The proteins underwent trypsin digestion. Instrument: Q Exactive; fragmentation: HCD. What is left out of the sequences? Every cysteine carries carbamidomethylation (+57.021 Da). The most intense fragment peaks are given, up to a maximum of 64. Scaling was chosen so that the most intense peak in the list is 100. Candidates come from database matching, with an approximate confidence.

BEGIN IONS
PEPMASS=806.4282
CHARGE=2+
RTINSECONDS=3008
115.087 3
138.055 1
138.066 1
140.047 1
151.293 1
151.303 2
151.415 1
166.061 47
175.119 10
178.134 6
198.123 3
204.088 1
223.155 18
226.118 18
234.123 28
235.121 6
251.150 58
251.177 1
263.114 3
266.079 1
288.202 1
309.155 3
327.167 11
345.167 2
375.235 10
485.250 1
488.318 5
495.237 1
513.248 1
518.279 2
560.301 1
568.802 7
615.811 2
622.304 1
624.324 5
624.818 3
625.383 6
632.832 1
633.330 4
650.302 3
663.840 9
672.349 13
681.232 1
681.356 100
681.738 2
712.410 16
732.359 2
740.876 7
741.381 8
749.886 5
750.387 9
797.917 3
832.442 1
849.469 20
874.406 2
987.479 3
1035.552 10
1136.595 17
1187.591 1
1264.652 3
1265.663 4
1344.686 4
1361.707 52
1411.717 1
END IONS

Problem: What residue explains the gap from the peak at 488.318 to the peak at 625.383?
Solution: Gap of 137.065 observed, consistent with residue mass 137.059 for histidine (H).

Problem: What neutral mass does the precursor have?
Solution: The value is 1610.842 Da, the product of (m/z − 1.00728) and 2.

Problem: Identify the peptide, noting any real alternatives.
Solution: IHPQTWHSHISLR (99%)

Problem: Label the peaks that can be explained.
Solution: y11^2 = 681.356; b2 = 251.150; y11 = 1361.707; y7 = 849.469; int PQ = 226.118; a2 = 223.155; y9 = 1136.595; y6 = 712.410; y11-H2O^2 = 672.349; int PQT = 327.167; y1 = 175.119; y8 = 1035.552; y3 = 375.235; y12-H2O^2 M+1 = 741.381; y9^2 = 568.802; y12-H2O^2 = 740.876; y5 = 625.383; y12^2 = 749.886; y4 = 488.318; y11-NH3 = 1344.686; y10 M+1 = 1265.663; int PQTWH = 650.302; int PQ-CO = 198.123; b8 = 987.479; precursor-NH3^2 = 797.917; int PQT-H2O = 309.155; y10 = 1264.652; y8^2 = 518.279; int PQTW = 513.248; y10^2 = 632.832; y7-NH3 = 832.442; y2 = 288.202

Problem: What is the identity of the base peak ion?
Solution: It is y11^2 at m/z 681.356: the last 11 residues (PQTWHSHISLR), charge 2+.